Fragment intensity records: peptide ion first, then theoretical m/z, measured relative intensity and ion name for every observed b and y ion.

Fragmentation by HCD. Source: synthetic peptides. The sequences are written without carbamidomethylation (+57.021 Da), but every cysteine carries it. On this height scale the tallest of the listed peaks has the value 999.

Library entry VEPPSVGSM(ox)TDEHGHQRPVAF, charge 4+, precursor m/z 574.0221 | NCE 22
166.086	21	y1
229.118	252	b2
514.237	11	y13+++
543.248	21	y14+++
562.255	53	y15+++
589.297	11	y10++
646.810	11	y11++
656.639	63	y18+++
688.990	999	y19+++
697.334	42	y12++
770.852	21	y13++
842.878	21	y15++

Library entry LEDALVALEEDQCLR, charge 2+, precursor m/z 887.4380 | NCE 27
175.119	60	y1
243.134	90	b2
288.203	40	y2
358.161	160	b3
429.198	320	b4
448.234	70	y3
542.282	290	b5
576.292	120	y4
641.350	200	b6
691.319	120	y5
712.388	180	b7
820.362	250	y6
825.472	60	b8
949.404	509	y7
954.514	30	b9
1062.488	480	y8
1133.526	999	y9
1232.594	500	y10
1345.678	100	y11
1416.715	20	y12
1531.742	40	y13

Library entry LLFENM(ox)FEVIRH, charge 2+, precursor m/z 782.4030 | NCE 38
156.077	569	y1
227.175	999	b2
312.178	539	y2
374.244	100	b3
400.724	10	y6++
425.262	330	y3
503.286	30	b4
524.330	460	y4
531.263	40	y8++
595.785	10	y9++
653.373	390	y5
669.319	20	y10++
800.441	480	y6
947.477	60	y7
1061.520	100	y8
1190.562	60	y9
1337.631	50	y10

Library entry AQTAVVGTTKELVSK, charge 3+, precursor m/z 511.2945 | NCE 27
147.113	30	y1
200.103	270	b2
234.145	60	y2
301.151	50	b3
333.213	20	y3
446.297	10	y4
481.779	70	y9++
531.314	160	y10++
575.340	20	y5
580.848	170	y11++
616.366	240	y12++
666.890	999	y13++
730.920	20	y14++
804.483	20	y7
905.530	20	y8
962.552	100	y9
1061.620	60	y10

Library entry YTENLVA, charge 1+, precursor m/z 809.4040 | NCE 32
189.123	60	y2
265.118	579	b2
394.161	240	b3
508.204	609	b4
621.288	999	b5
720.356	90	b6

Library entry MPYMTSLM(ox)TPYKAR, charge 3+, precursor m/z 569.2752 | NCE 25
175.119	26	y1
229.101	105	b2
317.687	105	y5++
368.211	26	y6++
392.164	237	b3
441.729	26	y7++
498.271	53	y8++
523.204	26	b4
541.787	158	y9++
592.311	605	y10++
634.367	210	y5
657.831	578	y11++
735.415	79	y6
739.363	736	y12++
787.889	999	y13++
824.368	53	b7
882.450	53	y7